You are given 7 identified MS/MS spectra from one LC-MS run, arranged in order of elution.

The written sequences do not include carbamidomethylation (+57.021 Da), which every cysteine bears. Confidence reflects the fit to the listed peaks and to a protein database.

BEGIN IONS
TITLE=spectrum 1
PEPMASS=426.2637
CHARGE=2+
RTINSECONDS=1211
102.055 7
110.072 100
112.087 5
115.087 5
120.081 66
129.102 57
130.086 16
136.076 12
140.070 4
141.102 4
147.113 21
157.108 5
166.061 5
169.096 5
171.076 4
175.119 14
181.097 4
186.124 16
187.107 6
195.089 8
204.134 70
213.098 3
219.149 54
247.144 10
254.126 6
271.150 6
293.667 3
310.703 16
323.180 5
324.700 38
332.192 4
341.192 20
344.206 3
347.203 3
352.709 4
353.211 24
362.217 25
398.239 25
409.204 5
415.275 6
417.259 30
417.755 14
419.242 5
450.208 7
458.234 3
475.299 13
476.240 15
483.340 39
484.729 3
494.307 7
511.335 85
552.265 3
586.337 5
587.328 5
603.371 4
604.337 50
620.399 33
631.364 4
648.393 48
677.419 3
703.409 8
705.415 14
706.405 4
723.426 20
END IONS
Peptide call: RALGLHGK (confidence 85%)
Precursor mass error: -1.0 ppm; Species: Mus musculus
Fragment matches: {"y1": 147.113, "y2": 204.134, "y3": 341.192, "b5": 511.335, "b6": 648.393, "b6++": 324.700, "b7": 705.415, "b7++": 353.211, "y1-H2O": 129.102, "y1-NH3": 130.086, "y2-H2O": 186.124, "y2-NH3": 187.107, "y3-H2O": 323.180, "b5-NH3": 494.307, "b6-NH3": 631.364, "b7-H2O++": 344.206, "a5": 483.340, "a6": 620.399, "a7": 677.419, "p-H2O++": 417.259, "p-NH3++": 417.755, "int(HG)": 195.089, "immonium H": 110.072, "immonium R-NH3": 112.087}

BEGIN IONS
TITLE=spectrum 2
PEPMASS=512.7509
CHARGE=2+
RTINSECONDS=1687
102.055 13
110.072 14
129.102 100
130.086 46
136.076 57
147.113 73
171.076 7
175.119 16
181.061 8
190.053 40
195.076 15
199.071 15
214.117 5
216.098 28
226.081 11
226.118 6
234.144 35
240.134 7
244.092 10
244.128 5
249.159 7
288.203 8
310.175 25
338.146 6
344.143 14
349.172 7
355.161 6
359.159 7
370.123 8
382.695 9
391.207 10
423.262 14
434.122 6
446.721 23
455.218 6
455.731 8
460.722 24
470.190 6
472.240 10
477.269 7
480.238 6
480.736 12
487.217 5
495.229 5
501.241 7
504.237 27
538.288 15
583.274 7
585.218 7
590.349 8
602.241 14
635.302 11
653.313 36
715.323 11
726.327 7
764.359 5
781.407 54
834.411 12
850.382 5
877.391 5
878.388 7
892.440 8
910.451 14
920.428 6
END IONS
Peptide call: NEKDDLYK (confidence 99%)
Precursor mass error: -0.0 ppm
Fragment matches: {"y1": 147.113, "y2": 310.175, "y3": 423.262, "y4": 538.288, "y5": 653.313, "y6": 781.407, "y6++": 391.207, "y7": 910.451, "y7++": 455.731, "b2": 244.092, "b4": 487.217, "b5": 602.241, "b6": 715.323, "b7": 878.388, "y1-H2O": 129.102, "y1-NH3": 130.086, "y5-H2O": 635.302, "y6-NH3++": 382.695, "y7-H2O": 892.440, "y7-H2O++": 446.721, "b2-H2O": 226.081, "b3-NH3": 355.161, "b4-NH3": 470.190, "b5-NH3": 585.218, "a2": 216.098, "p-NH3++": 504.237, "int(KD)": 244.128, "int(DDL)": 344.143, "int(KDD)": 359.159, "int(KDDL)": 472.240, "immonium E": 102.055, "immonium Y": 136.076}

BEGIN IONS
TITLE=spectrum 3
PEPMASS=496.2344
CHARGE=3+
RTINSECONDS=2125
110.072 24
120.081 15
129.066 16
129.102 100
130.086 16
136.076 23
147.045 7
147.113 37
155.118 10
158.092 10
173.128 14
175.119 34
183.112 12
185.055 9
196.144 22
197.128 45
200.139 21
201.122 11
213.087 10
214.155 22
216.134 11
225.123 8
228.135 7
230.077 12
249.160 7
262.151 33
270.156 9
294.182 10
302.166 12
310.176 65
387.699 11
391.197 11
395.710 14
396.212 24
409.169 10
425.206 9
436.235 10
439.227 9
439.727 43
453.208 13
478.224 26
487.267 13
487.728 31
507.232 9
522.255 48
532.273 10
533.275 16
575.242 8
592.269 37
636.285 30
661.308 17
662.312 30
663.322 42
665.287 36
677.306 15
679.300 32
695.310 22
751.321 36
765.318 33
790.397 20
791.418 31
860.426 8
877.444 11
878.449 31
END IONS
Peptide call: NALHDGSLSNSESR (confidence 99%)
Precursor mass error: +0.4 ppm; Species: Mus musculus
Fragment matches: {"y1": 175.119, "y2": 262.151, "y3": 391.197, "y4": 478.224, "y5": 592.269, "y6": 679.300, "b4": 436.235, "b7": 695.310, "y5-NH3": 575.242, "b7-H2O": 677.306, "a2": 158.092, "immonium H": 110.072}

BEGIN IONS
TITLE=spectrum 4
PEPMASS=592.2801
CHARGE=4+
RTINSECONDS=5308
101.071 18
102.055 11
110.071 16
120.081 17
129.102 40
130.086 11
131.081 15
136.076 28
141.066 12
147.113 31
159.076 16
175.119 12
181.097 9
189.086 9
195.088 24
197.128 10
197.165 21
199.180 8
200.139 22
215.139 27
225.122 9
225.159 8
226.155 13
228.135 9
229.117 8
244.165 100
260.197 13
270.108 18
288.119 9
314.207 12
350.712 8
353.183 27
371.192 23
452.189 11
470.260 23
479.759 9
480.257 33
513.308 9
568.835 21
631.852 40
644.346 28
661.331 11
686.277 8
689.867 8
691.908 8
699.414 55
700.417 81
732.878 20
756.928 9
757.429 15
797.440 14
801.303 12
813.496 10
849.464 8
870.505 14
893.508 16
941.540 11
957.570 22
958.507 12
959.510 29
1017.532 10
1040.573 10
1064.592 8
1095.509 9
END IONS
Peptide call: GHSTSTDDTSDPTSKEFEALIK (confidence 90%)
Precursor mass error: -0.4 ppm; Species: Mus musculus
Fragment matches: {"y1": 147.113, "y2": 260.197, "y7": 849.464, "y9": 1064.592, "y11++": 631.852, "y13++": 732.878, "b2": 195.088, "b7": 686.277, "b8": 801.303, "y1-H2O": 129.102, "y1-NH3": 130.086, "b5-H2O": 452.189, "immonium E": 102.055, "immonium H": 110.071, "immonium F": 120.081}
Probably mixed in: KGM(ox)NTLVGYDLVPEPK (3+), giving y2 244.165, y4 470.260, b6 661.331, y7 797.440, b10 1095.509

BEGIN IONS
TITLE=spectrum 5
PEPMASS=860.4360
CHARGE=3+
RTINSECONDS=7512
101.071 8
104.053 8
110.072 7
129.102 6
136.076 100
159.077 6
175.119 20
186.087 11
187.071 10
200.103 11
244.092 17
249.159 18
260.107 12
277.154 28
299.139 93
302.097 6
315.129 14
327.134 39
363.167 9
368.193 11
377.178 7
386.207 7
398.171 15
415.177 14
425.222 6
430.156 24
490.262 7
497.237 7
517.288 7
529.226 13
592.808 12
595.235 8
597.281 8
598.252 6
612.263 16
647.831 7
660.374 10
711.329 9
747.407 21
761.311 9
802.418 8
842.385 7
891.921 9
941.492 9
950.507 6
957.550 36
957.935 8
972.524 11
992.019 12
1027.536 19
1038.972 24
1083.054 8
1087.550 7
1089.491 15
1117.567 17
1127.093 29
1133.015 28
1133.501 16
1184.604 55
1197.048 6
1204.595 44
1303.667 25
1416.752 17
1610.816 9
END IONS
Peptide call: YYAQATSLAGHLVSCPLSGIISDR (confidence 99%)
Precursor mass error: +0.5 ppm; Species: Mus musculus
Fragment matches: {"y1": 175.119, "y3": 377.178, "y4": 490.262, "y6": 660.374, "y7": 747.407, "y10": 1117.567, "y11": 1204.595, "y12": 1303.667, "y13": 1416.752, "y15": 1610.816, "y18++": 941.492, "y19++": 992.019, "y20++": 1027.536, "y22++": 1127.093, "b2": 327.134, "b3": 398.171, "y21-NH3++": 1083.054, "a2": 299.139, "int(AQ)": 200.103, "int(YAQ)": 363.167, "immonium Q": 101.071, "immonium H": 110.072, "immonium Y": 136.076}
Probably mixed in: YLMQPDGLAVDWVGR (2+), giving b2 277.154, y4 517.288, y7 802.418, y9 972.524, y10 1087.550, y11 1184.604

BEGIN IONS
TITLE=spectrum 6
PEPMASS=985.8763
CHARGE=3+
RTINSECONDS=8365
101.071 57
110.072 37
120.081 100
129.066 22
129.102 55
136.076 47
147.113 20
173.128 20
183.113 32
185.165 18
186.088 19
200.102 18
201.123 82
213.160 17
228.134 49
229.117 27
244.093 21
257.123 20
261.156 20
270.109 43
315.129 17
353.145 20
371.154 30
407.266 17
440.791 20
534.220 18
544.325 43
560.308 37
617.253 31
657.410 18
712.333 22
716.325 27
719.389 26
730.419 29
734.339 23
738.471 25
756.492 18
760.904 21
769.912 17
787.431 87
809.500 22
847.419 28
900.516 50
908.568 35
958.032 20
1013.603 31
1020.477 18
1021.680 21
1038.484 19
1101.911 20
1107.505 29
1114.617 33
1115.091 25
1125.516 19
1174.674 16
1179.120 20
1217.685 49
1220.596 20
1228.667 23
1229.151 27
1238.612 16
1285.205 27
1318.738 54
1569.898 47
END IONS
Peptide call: (ac)-AGRGKLIAVIGDEDTVTGFLLGGIGELNK (confidence 95%)
Precursor mass error: -0.2 ppm; Species: Mus musculus
Fragment matches: {"y1": 147.113, "y2": 261.156, "y5": 560.308, "y8": 787.431, "y9": 900.516, "y10": 1013.603, "y12": 1217.685, "y13": 1318.738, "b7": 738.471, "b8": 809.500, "b9": 908.568, "b14++": 719.389, "b15++": 769.912, "y1-H2O": 129.102, "b15-H2O++": 760.904, "int(LGG)": 228.134, "immonium F": 120.081}

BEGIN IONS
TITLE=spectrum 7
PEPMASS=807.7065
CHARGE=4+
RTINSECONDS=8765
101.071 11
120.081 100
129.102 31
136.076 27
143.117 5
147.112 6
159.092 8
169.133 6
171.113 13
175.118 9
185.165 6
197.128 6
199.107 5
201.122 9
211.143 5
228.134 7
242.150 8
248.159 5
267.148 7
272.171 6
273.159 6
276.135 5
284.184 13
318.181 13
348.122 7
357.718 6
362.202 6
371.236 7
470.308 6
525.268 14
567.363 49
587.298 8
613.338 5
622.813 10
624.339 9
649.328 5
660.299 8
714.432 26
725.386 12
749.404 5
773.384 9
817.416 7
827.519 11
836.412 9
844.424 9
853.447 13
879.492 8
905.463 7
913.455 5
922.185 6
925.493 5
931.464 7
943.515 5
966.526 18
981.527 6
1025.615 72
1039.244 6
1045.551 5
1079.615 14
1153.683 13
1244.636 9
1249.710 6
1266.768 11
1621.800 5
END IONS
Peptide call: IGFFQGDIRLLMDDLKVLQPTIFPVVPR (confidence 90%)
Precursor mass error: +0.9 ppm; Species: Mus musculus
Fragment matches: {"y1": 175.118, "y2": 272.171, "y3": 371.236, "y4": 470.308, "y5": 567.363, "y5++": 284.184, "y6": 714.432, "y6++": 357.718, "y7": 827.519, "y9": 1025.615, "y10": 1153.683, "y11": 1266.768, "b2": 171.113, "b3": 318.181, "b14": 1621.800, "b17++": 981.527, "y11-NH3": 1249.710, "a2": 143.117, "int(PV-CO)": 169.133, "int(PV)": 197.128, "int(PT)": 199.107, "int(LQ)": 242.150, "int(FQ)": 276.135, "immonium Q": 101.071, "immonium F": 120.081}

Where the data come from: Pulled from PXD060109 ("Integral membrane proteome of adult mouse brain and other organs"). Taxon: Mus musculus. Conditions of this sample: genotype: wild type; material: kidney; extract: integral membrane fraction (carbonate-extracted); time: adult. The sample was digested using trypsin.